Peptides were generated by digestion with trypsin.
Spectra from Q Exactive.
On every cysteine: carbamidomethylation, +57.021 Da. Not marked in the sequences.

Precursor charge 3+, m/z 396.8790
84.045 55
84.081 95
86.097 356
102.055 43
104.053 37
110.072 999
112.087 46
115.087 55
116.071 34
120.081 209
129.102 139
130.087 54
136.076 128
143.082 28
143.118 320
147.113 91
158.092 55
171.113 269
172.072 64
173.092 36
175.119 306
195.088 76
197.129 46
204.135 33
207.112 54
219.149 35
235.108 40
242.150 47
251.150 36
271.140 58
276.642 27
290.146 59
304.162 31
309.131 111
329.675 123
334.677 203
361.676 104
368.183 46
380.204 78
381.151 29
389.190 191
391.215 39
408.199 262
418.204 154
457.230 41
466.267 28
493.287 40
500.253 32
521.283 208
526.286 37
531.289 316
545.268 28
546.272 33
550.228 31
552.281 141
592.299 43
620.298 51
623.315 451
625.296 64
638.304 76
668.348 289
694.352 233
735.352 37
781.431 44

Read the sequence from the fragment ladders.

Taking the precursor at m/z 396.8790 with its charge of 3+, we get a neutral mass of 1187.615 Da.

y ladder, read from the C-terminal end, beginning with water plus a proton (19.018):
y1 175.119: +156.101 = R
y2 304.162: +129.043 = E
y3 418.204: +114.042 = N
y4 531.289: +113.085 = L/I
y5 668.348: +137.059 = H
y6 781.431: +113.083 = L/I
Remaining mass between the last y ion and MH+: 407.19 = an unresolved gap

From a start of one proton (1.007), the b ions read from the N-terminal end:
b2 195.088: +194.081 = a gap that may be G + H (this step gives no order)
b3 309.131: +114.043 = N
b4 408.199: +99.068 = V
b5 521.283: +113.084 = L/I

From these steps alone: {194.081}NVLHLNER. L stands for leucine or isoleucine, which have the same mass.

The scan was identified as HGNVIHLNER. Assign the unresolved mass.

HG accounts for the 194.081 gap (calc. 194.080).
Whole peptide: calculated 1187.616 Da, measured 1187.615.

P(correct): 0.99
Peak annotations: 110.07 H immonium, 86.10 L/I immonium, 531.29 y_4, 175.12 y_1, 668.35 y_5, 408.20 b_4, 521.28 b_5, 334.68 y_5 2+, 418.20 y_3, 329.68 b_6 2+, 309.13 b_3, 380.20 a_4, 195.09 b_2, 172.07 int(GN), 271.14 int(GNV), 84.05 E-H2O immonium, 158.09 y_1-NH3, 112.09 R-NH3 immonium, 781.43 y_6, 102.06 E immonium, 493.29 a_5, 391.22 y_6 2+, 526.29 y_9 2+, 251.15 int(IH), 304.16 y_2